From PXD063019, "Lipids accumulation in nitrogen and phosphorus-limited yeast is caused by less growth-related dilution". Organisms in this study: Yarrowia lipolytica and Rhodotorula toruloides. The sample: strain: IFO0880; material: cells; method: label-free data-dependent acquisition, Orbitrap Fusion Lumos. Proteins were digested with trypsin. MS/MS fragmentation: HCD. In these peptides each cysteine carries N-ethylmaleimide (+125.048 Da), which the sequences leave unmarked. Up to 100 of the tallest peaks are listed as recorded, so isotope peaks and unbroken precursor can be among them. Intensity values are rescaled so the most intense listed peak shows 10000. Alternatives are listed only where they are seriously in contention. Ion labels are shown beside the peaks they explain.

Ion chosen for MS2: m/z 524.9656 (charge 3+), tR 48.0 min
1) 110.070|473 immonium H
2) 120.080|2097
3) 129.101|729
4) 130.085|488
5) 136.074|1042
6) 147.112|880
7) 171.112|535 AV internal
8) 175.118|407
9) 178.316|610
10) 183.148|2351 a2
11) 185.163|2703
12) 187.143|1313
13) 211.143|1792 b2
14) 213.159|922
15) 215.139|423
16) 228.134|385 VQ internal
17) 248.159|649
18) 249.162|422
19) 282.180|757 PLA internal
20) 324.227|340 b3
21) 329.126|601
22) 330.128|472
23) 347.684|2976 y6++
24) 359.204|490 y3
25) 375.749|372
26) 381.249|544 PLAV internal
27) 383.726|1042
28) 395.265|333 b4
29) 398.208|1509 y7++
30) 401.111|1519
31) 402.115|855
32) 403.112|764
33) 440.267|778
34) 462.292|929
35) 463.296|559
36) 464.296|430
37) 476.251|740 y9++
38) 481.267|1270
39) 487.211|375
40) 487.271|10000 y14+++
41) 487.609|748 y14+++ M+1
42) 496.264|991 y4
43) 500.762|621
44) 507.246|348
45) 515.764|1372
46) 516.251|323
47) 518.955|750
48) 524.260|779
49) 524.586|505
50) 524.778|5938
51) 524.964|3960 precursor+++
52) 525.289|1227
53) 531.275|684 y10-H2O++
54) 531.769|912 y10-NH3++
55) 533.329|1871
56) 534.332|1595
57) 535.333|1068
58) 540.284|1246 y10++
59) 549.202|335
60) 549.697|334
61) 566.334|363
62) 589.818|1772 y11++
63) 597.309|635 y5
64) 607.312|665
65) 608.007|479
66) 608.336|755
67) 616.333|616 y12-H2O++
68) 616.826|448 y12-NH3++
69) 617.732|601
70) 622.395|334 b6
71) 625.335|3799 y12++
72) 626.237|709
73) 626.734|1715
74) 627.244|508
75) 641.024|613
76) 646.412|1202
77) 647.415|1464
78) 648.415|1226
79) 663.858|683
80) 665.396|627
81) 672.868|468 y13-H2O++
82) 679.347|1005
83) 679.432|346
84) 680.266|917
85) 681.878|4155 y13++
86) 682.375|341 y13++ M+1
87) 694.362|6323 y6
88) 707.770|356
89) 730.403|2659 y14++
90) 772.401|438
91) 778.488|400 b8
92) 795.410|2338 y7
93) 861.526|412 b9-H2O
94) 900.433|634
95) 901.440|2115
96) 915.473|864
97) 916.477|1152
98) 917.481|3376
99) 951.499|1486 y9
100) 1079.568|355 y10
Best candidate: LPLAVQGVTPTHRPS - near certain, 99%
Theoretical neutral mass: 1571.8784 Da; Mass error: -2.2 ppm; Matched intensity: 48%; Protein's organism: Rhodotorula toruloides; Precursor neutral mass: 1571.875 Da